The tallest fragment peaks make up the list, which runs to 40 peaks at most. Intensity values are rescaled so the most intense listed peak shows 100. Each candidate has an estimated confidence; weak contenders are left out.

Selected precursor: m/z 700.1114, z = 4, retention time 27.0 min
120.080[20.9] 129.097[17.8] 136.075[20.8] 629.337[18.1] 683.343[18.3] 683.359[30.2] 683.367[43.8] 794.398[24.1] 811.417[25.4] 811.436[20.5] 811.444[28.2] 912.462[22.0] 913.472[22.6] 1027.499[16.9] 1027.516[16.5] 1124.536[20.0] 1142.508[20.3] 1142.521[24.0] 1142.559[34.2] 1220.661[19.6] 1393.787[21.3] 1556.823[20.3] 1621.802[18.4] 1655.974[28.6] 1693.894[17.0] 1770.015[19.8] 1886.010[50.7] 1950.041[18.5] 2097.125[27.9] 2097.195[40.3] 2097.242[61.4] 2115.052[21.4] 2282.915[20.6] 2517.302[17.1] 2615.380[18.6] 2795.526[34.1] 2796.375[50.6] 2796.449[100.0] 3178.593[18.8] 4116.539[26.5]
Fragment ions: 1886.010 -> b17+, 683.359 -> y5+, 1655.974 -> b15+, 2097.125 -> b19-H2O+, 811.417 -> y6+, 794.398 -> y6-NH3+, 913.472 -> y7+ iso1, 912.462 -> y7+, 2115.052 -> b19+, 1393.787 -> b13+, 120.080 -> imm. F, 136.075 -> imm. Y, 1142.508 -> y9+, 1556.823 -> b14+, 1124.536 -> y9-H2O+, 1220.661 -> b11-NH3+, 683.343 -> y17+++, 629.337 -> b17+++, 2517.302 -> b22+, 1027.499 -> y8+
Sequence: RPGRGEPRFIAVGYVDDTQFVRFD - fairly confident, 90%
Modified residues: none; Formula: C126H189N37O36; Explained intensity: 43%; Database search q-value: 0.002; Species: Homo sapiens; Precursor neutral mass: 2796.416 Da

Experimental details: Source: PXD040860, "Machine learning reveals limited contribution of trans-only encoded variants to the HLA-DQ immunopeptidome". The biological source of the sample is Homo sapiens. Experimental condition: run type: fraction series; strain: IHW09063; material: HLA-homozygous B lymphoblastoid cells; medium: RPMI with 15% fetal bovine serum and sodium pyruvate; extract: HLA-DQ-bound peptides (SPVL3 antibody affinity eluate); fraction: RP-HPLC fraction 24. The peptides were measured without protease digestion. Instrument of acquisition: TripleTOF 5600.